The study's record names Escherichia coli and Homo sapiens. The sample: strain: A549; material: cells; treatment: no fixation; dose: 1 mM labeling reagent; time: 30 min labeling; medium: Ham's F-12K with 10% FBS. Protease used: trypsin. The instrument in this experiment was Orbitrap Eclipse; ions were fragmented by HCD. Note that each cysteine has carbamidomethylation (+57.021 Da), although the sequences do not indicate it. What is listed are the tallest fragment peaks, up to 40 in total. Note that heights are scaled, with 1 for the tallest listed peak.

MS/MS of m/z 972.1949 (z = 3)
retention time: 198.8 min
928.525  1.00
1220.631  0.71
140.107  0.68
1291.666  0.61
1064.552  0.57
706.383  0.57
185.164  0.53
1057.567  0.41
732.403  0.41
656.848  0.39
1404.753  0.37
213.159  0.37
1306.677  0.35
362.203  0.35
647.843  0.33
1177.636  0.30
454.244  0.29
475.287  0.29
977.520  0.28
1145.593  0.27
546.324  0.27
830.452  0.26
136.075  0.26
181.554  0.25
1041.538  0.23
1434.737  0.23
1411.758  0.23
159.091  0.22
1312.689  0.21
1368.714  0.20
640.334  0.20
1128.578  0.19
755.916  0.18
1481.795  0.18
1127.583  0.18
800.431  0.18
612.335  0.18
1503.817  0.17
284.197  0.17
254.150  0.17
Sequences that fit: {"VIADNVKDWSK[Propionyl]VVLAYEPVWAIGTGK": "90%"}
Modifications: propionylation on K11
Chemical formula: C137H212N32O38
Error: -0.4 ppm
Intensity explained: 67%
Organism: Homo sapiens
Precursor neutral mass: 2913.563 Da
Order not shown by the fragments: V1-I2, D4-V6, K7-W9, P18-V19, G23-K26
Ions assigned: {"136.08": "immonium Y", "159.09": "immonium W", "185.16": "a2", "213.16": "b2", "284.20": "b3", "362.20": "y4", "454.24": "int(PVWA)", "475.29": "y5", "546.32": "y6", "612.34": "b6", "647.84": "b11-18(2+)", "656.85": "b11(2+)", "706.38": "b12(2+)", "732.40": "y7", "755.92": "b13(2+)", "928.53": "y9", "1041.54": "b9", "1057.57": "y10", "1128.58": "b10", "1220.63": "y11", "1291.67": "y12", "1312.69": "b11", "1404.75": "y13", "1411.76": "b12", "1503.82": "y14"}